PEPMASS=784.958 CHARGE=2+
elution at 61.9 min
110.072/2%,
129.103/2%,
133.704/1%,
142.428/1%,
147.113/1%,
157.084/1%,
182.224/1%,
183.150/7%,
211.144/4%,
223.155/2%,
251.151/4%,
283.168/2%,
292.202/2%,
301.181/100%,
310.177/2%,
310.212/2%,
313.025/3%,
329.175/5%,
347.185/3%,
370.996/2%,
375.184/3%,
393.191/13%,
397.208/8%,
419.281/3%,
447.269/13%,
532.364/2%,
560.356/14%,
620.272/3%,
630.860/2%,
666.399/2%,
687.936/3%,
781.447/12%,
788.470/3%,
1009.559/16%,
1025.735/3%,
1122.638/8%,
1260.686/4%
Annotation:
m/z 110.072: Imm-H
m/z 129.103: y_1-H2O+
m/z 147.113: y_1+
m/z 183.150: a_2+
m/z 211.144: b_2+
m/z 292.202: b_3-H2O+
m/z 310.177: y_2+
m/z 310.212: b_3+
m/z 397.208: y_3+
m/z 447.269: b_4+
m/z 532.364: a_5+
m/z 560.356: b_5+
m/z 781.447: y_7+
m/z 788.470: b_7+
m/z 1009.559: y_9+
m/z 1122.638: y_10+
Peptide: LPVHILDGLTLSYK
P(correct): 0.99
Modified residues: none | Elemental formula: C74H121N17O20 | Calculated mass: 1567.8974 Da | From protein: Gamma-tubulin complex component 5 (TUBGCP5, Q96RT8) | Position in protein: 791-804 | Observed mass: 1567.901 Da | Residues whose order the peaks leave open: L1-P2, L6-D7, G8-L11

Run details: Species of origin: Homo sapiens. The proteins were cleaved with trypsin. Fragmentation was carried out by HCD.